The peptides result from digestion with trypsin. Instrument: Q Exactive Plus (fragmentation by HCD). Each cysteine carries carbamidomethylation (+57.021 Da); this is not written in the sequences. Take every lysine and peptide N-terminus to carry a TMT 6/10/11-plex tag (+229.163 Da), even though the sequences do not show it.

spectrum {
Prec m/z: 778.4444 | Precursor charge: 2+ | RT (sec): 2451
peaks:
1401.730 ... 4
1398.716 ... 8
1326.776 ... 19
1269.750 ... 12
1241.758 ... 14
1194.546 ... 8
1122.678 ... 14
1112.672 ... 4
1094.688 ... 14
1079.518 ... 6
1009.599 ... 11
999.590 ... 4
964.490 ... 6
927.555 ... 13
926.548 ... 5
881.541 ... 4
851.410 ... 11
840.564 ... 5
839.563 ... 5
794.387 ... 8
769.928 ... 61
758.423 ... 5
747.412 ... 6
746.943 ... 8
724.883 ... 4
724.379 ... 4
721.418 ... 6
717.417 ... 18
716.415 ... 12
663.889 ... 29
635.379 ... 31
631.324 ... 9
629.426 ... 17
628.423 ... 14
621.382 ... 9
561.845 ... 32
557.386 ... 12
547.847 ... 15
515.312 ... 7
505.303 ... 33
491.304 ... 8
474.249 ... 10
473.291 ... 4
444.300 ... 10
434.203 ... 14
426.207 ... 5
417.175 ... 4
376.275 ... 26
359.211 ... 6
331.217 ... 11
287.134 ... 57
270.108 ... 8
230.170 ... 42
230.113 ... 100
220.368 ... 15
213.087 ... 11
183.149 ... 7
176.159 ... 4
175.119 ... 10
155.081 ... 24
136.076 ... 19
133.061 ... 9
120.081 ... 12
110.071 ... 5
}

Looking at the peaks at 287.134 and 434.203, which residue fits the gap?
gap=147.069; residue=phenylalanine (F); residue mass=147.068

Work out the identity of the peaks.
133.061 y1+ | 230.113 y2+ | 287.134 y3+ | 434.203 y4+ | 359.211 b1+ | 515.312 b2+ | 881.541 b6+ | 1009.599 b7+ | 505.303 b7++ | 1122.678 b8+ | 561.845 b8++ | 1269.750 b9+ | 635.379 b9++ | 1326.776 b10+ | 663.889 b10++ | 213.087 y2-NH3+ | 270.108 y3-NH3+ | 417.175 y4-NH3+ | 331.217 a1+ | 1094.688 a8+ | 1241.758 a9+ | 769.928 p-NH3++ | 155.081 int. GP | 120.081 imm F | 230.170 whole tag

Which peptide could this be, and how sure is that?
ERPLGVQIFGPN
Probability correct: 99%
Not ruled out: none found